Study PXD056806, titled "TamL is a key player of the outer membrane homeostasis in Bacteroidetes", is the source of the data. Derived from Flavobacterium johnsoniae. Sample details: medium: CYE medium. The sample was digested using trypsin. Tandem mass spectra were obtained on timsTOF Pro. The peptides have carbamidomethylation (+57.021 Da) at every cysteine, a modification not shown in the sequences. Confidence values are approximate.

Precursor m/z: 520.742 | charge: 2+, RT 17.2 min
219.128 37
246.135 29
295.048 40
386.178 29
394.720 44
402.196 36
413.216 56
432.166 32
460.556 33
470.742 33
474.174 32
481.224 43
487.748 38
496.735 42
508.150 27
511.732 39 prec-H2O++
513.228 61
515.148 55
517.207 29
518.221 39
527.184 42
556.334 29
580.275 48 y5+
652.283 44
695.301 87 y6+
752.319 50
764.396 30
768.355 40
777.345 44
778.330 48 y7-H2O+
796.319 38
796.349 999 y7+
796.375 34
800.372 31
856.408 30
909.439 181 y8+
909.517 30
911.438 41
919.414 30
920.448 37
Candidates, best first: {"MITDCSVSK": "99%"}
Modified residues: only the fixed ones
Intensity explained: 52%
Bonds covered: 4 of 8
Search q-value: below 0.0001